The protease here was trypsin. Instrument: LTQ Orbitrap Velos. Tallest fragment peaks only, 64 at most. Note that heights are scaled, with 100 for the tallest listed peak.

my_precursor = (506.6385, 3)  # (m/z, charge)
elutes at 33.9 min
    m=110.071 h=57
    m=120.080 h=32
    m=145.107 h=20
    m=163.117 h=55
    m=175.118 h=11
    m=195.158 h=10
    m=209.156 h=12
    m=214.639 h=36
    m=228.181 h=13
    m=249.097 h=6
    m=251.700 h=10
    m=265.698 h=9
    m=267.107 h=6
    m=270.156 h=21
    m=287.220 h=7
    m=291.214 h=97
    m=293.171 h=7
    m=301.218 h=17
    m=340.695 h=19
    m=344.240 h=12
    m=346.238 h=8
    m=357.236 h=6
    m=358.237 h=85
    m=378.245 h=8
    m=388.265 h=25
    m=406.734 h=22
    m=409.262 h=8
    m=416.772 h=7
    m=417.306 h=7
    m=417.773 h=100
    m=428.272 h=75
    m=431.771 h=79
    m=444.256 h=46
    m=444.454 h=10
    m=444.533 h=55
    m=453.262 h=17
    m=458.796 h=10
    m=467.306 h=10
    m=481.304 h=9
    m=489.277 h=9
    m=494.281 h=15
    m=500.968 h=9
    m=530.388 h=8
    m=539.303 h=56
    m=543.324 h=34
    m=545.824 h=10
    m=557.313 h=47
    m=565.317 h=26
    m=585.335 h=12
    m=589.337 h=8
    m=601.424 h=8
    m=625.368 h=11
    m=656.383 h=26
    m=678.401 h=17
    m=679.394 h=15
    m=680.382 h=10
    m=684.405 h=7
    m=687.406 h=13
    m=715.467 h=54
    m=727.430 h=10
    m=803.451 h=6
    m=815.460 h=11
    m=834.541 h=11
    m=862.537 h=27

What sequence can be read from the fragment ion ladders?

The precursor appears at m/z 506.6385 with charge 3+; its neutral mass is 1516.894 Da.

y ladder (C-terminus first), start = water + proton (19.018):
y1 291.214: +272.196 = K(+144.10)
y2 428.272: +137.058 = H
y3 557.313: +129.041 = E
y4 656.383: +99.070 = V
y5 803.451: +147.068 = F
Taking the last y ion from MH+ leaves 714.45 = an unread stretch

With a proton (1.007) as the starting point, the b ladder from the N-terminus reads:
b1 417.306: +416.299 = K(+144.10) with the terminal +144.10
b2 530.388: +113.082 = L/I
b3 601.424: +71.036 = A
b4 715.467: +114.043 = N
b5 862.537: +147.070 = F

For the matched peptide, (+144.10)-K(+144.10)IANFVEHK(+144.10), the calculated mass is 1516.909 Da. The steps do not tell L from I, so the letters chosen there are not shown by the ladders.

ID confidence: 90%
Annotated peaks: y1 at 291.214, y2 at 428.272, y2++ at 214.639, y3 at 557.313, y4 at 656.383, y5 at 803.451, b1 at 417.306, b1++ at 209.156, b2 at 530.388, b2++ at 265.698, b3 at 601.424, b3++ at 301.218, b4 at 715.467, b4++ at 358.237, b5 at 862.537, b5++ at 431.771, b6++ at 481.304, b7++ at 545.824, y3-H2O at 539.303, y3-H2O++ at 270.156, a5 at 834.541, parent-NH3+++ at 500.968, int(EH-H2O) at 249.097, int(EH) at 267.107, imm. H at 110.071, imm. F at 120.080, tag ion at 145.107